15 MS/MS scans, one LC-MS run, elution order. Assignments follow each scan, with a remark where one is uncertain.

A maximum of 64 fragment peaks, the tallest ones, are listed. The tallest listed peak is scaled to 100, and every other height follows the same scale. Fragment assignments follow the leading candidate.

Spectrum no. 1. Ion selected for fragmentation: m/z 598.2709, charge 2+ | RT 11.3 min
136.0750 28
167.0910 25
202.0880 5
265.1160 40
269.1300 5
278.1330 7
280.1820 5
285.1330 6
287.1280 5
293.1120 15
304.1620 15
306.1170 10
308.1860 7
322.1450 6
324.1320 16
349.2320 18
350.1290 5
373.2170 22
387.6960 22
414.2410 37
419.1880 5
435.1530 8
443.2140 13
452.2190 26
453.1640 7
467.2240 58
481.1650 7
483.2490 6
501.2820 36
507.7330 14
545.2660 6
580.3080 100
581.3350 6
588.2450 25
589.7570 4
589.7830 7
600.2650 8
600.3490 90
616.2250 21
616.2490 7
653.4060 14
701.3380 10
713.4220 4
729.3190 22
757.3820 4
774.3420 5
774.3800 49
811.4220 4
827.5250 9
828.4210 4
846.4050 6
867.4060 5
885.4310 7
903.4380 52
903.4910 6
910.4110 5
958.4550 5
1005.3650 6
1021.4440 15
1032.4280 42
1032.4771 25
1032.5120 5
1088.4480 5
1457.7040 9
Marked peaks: [(580.3080, "y4"), (467.2240, "y3"), (903.4380, "y6"), (774.3800, "y5"), (265.1160, "a2"), (136.0750, "immonium Y"), (452.2190, "y6^2"), (1032.4771, "y7"), (729.3190, "b5"), (387.6960, "y5^2"), (616.2250, "b4"), (324.1320, "EH[+57.0215] internal"), (304.1620, "y2"), (293.1120, "b2"), (1021.4440, "b7"), (507.7330, "y7-18^2"), (443.2140, "y6-18^2"), (306.1170, "EH[+57.0215]-18 internal"), (885.4310, "y6-18"), (589.7570, "p-17^2")]
Ranked matches:
  YEEH[+57.0215]LYER, more likely than not

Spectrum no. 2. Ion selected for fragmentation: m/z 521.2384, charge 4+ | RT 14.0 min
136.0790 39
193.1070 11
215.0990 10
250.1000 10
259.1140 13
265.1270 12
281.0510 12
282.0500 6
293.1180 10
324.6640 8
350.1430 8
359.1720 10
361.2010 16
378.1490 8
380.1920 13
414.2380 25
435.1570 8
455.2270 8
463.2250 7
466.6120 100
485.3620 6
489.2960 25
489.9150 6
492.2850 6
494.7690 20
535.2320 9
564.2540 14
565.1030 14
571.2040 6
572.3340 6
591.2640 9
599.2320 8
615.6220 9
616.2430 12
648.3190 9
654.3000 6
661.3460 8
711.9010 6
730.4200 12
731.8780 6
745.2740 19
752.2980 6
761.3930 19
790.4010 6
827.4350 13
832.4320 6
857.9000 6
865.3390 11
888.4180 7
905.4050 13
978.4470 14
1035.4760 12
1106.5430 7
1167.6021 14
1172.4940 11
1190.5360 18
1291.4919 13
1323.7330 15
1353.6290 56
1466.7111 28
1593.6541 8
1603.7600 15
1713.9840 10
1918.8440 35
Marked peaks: [(1353.6290, "y10"), (136.0790, "immonium Y"), (1466.7111, "y11"), (489.2960, "y3"), (361.2010, "y2"), (1603.7600, "y12"), (380.1920, "EHL internal"), (905.4050, "y7"), (616.2430, "b4"), (661.3460, "y5"), (1593.6541, "b12"), (857.9000, "y13-18^2")]
Ranked matches:
  [+57.0215]-YEEHLYERDEGDKWR, less likely
  YEEH[+57.0215]LYERDEGDKWR, less likely
  YEE[+57.0215]HLYERDEGDKWR, less likely
  YE[+57.0215]EHLYERDEGDKWR, less likely

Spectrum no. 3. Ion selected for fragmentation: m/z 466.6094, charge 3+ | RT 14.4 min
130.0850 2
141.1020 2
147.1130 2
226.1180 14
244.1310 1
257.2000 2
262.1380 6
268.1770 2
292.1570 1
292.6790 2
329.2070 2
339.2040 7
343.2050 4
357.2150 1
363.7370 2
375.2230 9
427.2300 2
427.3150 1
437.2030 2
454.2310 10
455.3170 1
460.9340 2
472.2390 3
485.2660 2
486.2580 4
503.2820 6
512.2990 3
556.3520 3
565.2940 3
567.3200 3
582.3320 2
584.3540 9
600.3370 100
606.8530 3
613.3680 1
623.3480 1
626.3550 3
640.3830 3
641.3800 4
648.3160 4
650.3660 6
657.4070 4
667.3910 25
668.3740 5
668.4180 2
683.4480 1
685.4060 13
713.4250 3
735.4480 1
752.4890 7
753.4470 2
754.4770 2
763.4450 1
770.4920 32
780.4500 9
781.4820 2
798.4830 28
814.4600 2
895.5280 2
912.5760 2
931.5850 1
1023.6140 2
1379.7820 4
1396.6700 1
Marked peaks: no ion series assigned
Ranked matches: none found

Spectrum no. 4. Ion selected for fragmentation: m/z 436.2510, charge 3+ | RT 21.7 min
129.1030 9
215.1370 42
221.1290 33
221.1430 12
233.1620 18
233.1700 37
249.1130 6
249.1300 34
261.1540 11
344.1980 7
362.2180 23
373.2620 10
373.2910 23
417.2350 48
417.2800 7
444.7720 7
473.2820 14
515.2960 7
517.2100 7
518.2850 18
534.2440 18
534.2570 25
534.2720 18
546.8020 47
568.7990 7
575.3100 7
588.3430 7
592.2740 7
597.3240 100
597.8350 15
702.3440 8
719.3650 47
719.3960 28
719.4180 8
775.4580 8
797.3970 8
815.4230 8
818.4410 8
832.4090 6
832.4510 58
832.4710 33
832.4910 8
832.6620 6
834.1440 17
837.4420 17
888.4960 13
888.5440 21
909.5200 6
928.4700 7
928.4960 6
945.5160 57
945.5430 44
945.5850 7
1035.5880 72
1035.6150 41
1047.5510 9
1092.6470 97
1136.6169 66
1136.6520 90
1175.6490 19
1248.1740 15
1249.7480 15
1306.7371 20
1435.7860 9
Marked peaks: [(597.3240, "y10^2"), (832.4510, "y7"), (719.3650, "y6"), (546.8020, "y9^2"), (945.5430, "b8"), (215.1370, "b2"), (534.2570, "y5"), (1306.7371, "p"), (1175.6490, "y10-18"), (473.2820, "b8^2"), (129.1030, "y1-18"), (815.4230, "y7-17"), (702.3440, "y6-17"), (344.1980, "b3-18"), (928.4960, "b8-17")]
Ranked matches:
  ITFILK[+57.0215]DGSQK, more likely than not

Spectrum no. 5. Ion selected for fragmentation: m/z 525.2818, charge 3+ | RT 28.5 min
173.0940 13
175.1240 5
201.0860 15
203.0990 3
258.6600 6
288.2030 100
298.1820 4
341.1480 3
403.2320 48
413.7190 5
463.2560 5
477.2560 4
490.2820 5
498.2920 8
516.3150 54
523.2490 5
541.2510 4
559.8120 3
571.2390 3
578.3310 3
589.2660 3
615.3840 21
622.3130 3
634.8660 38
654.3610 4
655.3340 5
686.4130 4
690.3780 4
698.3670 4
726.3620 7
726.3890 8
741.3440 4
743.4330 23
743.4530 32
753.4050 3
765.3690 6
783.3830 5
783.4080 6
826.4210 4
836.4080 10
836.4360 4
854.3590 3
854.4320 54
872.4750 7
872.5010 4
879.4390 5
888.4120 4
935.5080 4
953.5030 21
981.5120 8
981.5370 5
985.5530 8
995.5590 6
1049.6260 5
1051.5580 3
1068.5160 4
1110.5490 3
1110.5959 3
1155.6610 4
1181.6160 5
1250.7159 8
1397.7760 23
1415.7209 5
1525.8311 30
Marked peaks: [(288.2030, "y2"), (516.3150, "y4"), (403.2320, "y3"), (743.4330, "y7"), (615.3840, "y5"), (201.0860, "b2"), (173.0940, "a2"), (985.5530, "y9"), (872.4750, "y8"), (258.6600, "y4^2"), (686.4130, "y6"), (888.4120, "b8"), (622.3130, "y11-17^2"), (589.2660, "b5")]
Ranked matches:
  AEISM[+57.0215]LEGAVLDIR, more likely than not

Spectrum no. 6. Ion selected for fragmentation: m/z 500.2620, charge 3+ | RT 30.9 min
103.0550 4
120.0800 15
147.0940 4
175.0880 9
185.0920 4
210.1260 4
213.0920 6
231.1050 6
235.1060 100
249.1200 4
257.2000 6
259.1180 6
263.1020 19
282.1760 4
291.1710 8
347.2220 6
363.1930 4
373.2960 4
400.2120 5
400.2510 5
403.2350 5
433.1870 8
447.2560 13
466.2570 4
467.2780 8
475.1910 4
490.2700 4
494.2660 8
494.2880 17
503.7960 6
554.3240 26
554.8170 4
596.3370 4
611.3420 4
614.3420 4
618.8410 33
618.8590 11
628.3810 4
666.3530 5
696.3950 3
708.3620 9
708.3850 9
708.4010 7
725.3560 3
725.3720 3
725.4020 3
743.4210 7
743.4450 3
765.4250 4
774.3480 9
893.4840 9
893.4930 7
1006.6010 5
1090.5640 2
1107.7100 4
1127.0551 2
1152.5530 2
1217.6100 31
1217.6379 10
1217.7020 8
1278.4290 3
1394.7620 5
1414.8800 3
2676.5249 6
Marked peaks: [(235.1060, "a2"), (618.8410, "y10^2"), (554.3240, "y9^2"), (263.1020, "b2"), (494.2880, "y4"), (120.0800, "immonium F"), (447.2560, "y7^2"), (708.3850, "y6"), (774.3480, "b6-17"), (494.2660, "p-18^3"), (893.4930, "y7"), (503.7960, "y8^2"), (347.2220, "y3"), (1006.6010, "y8"), (400.2510, "TLK[+57.0215] internal"), (475.1910, "b4-18"), (1152.5530, "b9")]
Ranked matches:
  DFETLK[+57.0215]VDFLSK, less likely
  DFETLKVD[+57.0215]FLSK, less likely

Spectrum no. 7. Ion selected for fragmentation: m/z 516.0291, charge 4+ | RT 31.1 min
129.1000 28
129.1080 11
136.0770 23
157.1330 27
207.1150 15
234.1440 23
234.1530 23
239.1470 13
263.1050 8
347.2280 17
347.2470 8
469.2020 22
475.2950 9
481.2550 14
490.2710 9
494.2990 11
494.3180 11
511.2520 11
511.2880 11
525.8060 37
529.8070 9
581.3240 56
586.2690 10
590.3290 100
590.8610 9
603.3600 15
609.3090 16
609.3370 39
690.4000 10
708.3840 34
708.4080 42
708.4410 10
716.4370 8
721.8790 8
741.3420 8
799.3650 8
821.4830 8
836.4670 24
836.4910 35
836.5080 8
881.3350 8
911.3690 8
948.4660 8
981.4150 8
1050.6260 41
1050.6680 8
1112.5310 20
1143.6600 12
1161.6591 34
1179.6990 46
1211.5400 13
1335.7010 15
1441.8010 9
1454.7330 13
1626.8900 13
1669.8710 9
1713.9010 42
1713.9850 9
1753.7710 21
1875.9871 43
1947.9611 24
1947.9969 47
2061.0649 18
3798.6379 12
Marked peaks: [(590.3290, "y10^2"), (581.3240, "y10-18^2"), (1050.6260, "y9"), (525.8060, "y9^2"), (836.4910, "y7"), (708.3840, "y6"), (1161.6591, "y10-18"), (136.0770, "immonium Y"), (234.1440, "y2"), (1112.5310, "b9"), (347.2280, "y3"), (1335.7010, "b11-18"), (481.2550, "y12^3"), (494.2990, "y4"), (475.2950, "y8^2")]
Ranked matches:
  [+57.0215]-IAYSKDFETLKVDFLSK, about even
  IAYSKD[+57.0215]FETLKVDFLSK, less likely
  IAYSK[+57.0215]DFETLKVDFLSK, less likely

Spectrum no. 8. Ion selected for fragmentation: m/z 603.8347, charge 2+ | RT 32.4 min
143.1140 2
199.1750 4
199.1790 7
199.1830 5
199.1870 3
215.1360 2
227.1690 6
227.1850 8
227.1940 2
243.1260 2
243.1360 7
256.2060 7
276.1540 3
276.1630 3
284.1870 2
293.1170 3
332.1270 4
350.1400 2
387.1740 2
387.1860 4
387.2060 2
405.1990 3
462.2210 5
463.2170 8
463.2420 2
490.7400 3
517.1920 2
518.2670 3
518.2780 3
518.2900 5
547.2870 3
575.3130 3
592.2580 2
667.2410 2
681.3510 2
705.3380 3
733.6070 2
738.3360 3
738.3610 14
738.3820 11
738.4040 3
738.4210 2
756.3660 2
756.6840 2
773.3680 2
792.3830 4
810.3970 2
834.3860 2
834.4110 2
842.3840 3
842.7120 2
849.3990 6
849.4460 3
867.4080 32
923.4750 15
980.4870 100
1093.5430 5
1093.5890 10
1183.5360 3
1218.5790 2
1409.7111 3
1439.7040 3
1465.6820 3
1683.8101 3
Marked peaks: [(980.4870, "y7"), (867.4080, "y6"), (1093.5890, "y8"), (463.2170, "LE[+57.0215]Y internal"), (199.1790, "a2"), (849.3990, "y6-18"), (387.1860, "y3-18"), (276.1540, "y2"), (547.2870, "y8^2"), (518.2780, "y4"), (405.1990, "y3"), (681.3510, "y5"), (592.2580, "E[+57.0215]YLE internal")]
Ranked matches:
  LLLE[+57.0215]YLEEK, about even

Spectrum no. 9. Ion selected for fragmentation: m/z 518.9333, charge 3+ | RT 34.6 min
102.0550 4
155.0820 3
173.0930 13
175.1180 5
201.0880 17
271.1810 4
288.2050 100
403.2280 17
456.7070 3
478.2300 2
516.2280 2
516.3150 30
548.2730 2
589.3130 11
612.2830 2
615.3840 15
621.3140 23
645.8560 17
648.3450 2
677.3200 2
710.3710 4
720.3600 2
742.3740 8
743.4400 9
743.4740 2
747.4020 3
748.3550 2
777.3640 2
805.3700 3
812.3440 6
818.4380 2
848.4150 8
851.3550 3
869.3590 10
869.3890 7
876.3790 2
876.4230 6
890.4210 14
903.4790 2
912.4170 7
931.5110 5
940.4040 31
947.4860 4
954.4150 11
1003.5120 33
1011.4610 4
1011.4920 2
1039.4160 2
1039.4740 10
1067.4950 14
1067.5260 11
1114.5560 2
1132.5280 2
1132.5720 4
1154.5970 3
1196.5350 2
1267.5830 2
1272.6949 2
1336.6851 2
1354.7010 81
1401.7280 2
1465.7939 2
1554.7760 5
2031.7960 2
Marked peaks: [(288.2050, "y2"), (1354.7010, "y12"), (940.4040, "b9"), (516.3150, "y4"), (621.3140, "y11^2"), (403.2280, "y3"), (201.0880, "b2"), (615.3840, "y5"), (173.0930, "a2"), (589.3130, "y11-64^2"), (1039.4740, "b10"), (869.3590, "b8"), (743.4400, "y7"), (742.3740, "y13^2"), (812.3440, "b7"), (1554.7760, "p"), (175.1180, "y1"), (102.0550, "immonium E"), (710.3710, "y13-64^2"), (271.1810, "y2-17"), (851.3550, "b8-18"), (805.3700, "b8-64"), (1154.5970, "y10"), (1336.6851, "y12-18"), (1267.5830, "b12")]
Ranked matches:
  AEISM[+15.9949]LEGAVLDIR, carrying a sodium ion in place of a proton (+21.982 Da) at an undetermined site, highly likely
Taxon: Schistosoma japonicum

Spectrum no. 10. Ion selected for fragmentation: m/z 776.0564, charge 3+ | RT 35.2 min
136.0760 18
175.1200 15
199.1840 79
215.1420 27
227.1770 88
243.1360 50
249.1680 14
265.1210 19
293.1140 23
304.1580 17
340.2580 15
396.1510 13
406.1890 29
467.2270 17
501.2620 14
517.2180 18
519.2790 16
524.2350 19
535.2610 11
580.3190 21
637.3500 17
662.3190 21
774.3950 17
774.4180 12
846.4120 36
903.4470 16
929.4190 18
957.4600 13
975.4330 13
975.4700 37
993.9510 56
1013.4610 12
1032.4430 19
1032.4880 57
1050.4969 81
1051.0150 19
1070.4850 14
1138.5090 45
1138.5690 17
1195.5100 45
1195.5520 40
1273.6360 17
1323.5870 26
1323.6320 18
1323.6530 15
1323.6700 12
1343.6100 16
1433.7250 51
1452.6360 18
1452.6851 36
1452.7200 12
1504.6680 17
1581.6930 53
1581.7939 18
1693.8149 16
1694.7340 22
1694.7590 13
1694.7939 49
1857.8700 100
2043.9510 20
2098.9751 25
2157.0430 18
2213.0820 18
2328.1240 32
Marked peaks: [(1857.8700, "y13"), (227.1770, "b2"), (1050.4969, "y15^2"), (199.1840, "a2"), (1032.4880, "y7"), (993.9510, "y14^2"), (1581.6930, "y11"), (243.1360, "LE internal"), (1694.7939, "y12"), (1195.5520, "y8"), (1452.6851, "y10"), (293.1140, "EY internal"), (580.3190, "y4"), (662.3190, "y9^2"), (265.1210, "EY-28 internal"), (929.4190, "y13^2"), (2213.0820, "y16"), (136.0760, "immonium Y"), (1323.6320, "y9"), (774.3950, "y5"), (304.1580, "y2"), (467.2270, "y3"), (519.2790, "LLEY internal"), (903.4470, "y6"), (175.1200, "y1"), (340.2580, "b3")]
Ranked matches:
  LLLEYLEEKYEEH[+57.0215]LYER, about even
  LLLEYLEEKYE[+57.0215]EHLYER, less likely

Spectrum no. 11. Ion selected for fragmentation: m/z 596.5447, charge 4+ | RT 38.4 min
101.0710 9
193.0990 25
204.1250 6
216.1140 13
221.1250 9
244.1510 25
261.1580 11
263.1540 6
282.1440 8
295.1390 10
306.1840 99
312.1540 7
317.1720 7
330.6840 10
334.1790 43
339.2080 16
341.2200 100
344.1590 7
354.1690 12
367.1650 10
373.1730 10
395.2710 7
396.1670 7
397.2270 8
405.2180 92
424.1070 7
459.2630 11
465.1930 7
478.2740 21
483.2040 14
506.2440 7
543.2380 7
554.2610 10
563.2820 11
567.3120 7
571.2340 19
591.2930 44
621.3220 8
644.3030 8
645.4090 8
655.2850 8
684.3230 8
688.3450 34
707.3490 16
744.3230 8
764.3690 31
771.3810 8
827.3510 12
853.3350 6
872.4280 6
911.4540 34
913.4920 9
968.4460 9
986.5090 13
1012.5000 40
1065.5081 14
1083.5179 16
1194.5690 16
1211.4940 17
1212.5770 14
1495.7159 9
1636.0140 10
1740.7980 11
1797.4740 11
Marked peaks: [(341.2200, "y3"), (306.1840, "a2"), (405.2180, "b3"), (591.2930, "b4"), (334.1790, "b2"), (1012.5000, "y10"), (688.3450, "b5"), (911.4540, "y9"), (764.3690, "y8"), (193.0990, "a1"), (478.2740, "y4"), (1083.5179, "y11"), (707.3490, "y7"), (1194.5690, "y12-17"), (1065.5081, "y11-18"), (986.5090, "b8"), (101.0710, "immonium Q"), (397.2270, "WPL internal")]
Ranked matches:
  [+57.0215]-YIAWPLQGWQATFGGGDHPPK, more likely than not

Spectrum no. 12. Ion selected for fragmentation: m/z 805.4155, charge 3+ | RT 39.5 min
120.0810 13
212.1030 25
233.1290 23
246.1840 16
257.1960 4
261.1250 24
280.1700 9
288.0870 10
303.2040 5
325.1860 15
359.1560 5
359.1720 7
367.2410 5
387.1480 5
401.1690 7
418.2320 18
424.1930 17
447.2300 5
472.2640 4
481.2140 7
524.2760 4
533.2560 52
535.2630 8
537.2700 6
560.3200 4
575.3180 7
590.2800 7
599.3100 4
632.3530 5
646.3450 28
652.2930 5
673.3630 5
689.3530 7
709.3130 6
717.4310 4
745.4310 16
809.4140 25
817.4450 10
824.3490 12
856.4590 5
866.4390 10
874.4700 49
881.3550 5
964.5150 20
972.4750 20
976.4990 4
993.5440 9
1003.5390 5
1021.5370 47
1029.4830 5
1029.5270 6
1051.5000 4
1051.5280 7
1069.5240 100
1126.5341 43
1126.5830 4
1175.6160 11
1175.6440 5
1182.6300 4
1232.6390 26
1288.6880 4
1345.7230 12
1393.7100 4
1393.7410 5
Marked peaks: [(1069.5240, "y9"), (533.2560, "y5"), (874.4700, "b7"), (1021.5370, "b8"), (646.3450, "y6"), (1232.6390, "b10"), (212.1030, "PN internal"), (809.4140, "y7"), (261.1250, "PY internal"), (233.1290, "PY-28 internal"), (972.4750, "y8"), (418.2320, "y4"), (745.4310, "b6"), (246.1840, "y2"), (325.1860, "PNL internal"), (120.0810, "immonium F"), (1345.7230, "b11"), (288.0870, "DGD internal"), (993.5440, "a8"), (535.2630, "y9^2"), (359.1720, "FPN internal"), (575.3180, "b4"), (401.1690, "IDGD internal"), (537.2700, "LPYY internal"), (856.4590, "b7-18"), (1003.5390, "b8-18"), (632.3530, "b5"), (673.3630, "b11^2"), (447.2300, "FELG internal"), (1051.5000, "y9-18"), (1393.7100, "y12"), (717.4310, "a6"), (1182.6300, "y10")]
Ranked matches:
  K[+57.0215]FELGLEFPNLPYYIDGDVK, less likely
  [+57.0215]-KFELGLEFPNLPYYIDGDVK, less likely
  KFE[+57.0215]LGLEFPNLPYYIDGDVK, less likely

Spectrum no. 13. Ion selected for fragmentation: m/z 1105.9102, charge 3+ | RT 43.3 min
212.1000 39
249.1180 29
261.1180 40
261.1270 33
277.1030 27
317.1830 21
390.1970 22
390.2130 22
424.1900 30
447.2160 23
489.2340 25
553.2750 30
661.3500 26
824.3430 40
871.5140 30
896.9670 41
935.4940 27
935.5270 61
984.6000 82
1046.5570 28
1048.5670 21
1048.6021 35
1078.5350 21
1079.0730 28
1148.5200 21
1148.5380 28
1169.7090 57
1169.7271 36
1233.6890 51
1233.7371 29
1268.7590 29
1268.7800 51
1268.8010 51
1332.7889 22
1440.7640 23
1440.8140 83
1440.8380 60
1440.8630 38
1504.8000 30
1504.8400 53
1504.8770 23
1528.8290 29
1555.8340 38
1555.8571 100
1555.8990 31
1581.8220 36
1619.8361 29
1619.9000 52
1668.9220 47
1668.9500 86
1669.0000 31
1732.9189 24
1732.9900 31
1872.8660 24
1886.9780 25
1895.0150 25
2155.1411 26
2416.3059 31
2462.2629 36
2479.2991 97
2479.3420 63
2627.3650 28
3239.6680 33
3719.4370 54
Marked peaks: [(1440.8140, "y13-64"), (1233.6890, "y10"), (1668.9220, "y15-64"), (1555.8340, "y14-64"), (2462.2629, "y21-18"), (1504.8000, "y13"), (1619.8361, "y14"), (1268.7590, "y11-64"), (249.1180, "a2"), (2627.3650, "y22"), (935.4940, "y8"), (1732.9189, "y15"), (447.2160, "b4"), (390.1970, "b3"), (1332.7889, "y11"), (1078.5350, "y18^2"), (1048.5670, "y9")]
Ranked matches:
  FELGLEFPNLPYYIDGDVK[+57.0215]LTQSM[+15.9949]AIIR, about even

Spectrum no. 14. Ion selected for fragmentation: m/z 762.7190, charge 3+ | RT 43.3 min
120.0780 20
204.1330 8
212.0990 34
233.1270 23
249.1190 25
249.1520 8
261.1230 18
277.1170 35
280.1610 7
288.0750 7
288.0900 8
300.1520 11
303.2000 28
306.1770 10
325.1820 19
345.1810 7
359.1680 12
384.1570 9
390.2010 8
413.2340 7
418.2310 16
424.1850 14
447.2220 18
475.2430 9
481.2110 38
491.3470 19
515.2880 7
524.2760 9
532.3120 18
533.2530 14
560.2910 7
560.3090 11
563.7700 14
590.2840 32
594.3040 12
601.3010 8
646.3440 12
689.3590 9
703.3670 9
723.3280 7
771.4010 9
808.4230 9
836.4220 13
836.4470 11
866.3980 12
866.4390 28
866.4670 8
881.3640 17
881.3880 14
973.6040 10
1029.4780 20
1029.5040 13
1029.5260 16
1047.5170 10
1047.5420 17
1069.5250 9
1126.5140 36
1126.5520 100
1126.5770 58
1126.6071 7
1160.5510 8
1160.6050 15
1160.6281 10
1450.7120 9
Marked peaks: no ion series assigned
Ranked matches: not identified

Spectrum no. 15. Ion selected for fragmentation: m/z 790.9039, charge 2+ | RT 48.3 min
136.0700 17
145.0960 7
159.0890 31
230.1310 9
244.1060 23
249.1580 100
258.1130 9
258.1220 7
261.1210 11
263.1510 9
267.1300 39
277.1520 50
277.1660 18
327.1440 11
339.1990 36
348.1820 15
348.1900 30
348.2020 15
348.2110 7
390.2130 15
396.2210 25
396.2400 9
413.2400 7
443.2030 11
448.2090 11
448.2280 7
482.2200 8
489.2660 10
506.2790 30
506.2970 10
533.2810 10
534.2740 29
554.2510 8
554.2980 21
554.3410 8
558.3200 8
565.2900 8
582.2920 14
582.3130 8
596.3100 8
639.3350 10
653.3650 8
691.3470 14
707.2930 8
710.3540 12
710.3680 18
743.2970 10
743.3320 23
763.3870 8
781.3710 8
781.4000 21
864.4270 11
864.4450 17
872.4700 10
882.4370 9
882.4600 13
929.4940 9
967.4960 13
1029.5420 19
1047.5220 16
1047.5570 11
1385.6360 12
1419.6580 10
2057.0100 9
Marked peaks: [(249.1580, "a2"), (277.1520, "b2"), (267.1300, "y2"), (339.1990, "PLQ internal"), (159.0890, "immonium W"), (348.1900, "b3"), (534.2740, "b4"), (396.2210, "PLQG internal"), (1047.5220, "y9"), (443.2030, "GWQA internal"), (872.4700, "b7"), (929.4940, "b8"), (448.2280, "y4-18")]
Ranked matches:
  YIAWPLQGWQATF, almost certain
Calculated monoisotopic mass: 1579.7823 Da; Mass error: +6.9 ppm; Taxon: Schistosoma japonicum

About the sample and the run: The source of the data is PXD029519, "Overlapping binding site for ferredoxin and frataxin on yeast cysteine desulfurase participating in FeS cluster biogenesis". Organisms in this study: Escherichia coli and Saccharomyces cerevisiae. Purified yeast iron-sulfur cluster assembly proteins produced in E. coli were analysed by in-gel digestion and LC-MS/MS. The run confirms the presence of E. coli acyl carrier protein in the NIA complex preparation and identifies degradation products of the Yah1-GST fusion protein. Recorded for this sample: extract: in-gel trypsin digest. The digest was prepared with trypsin. The mass spectrometer used for acquisition was TripleTOF 5600.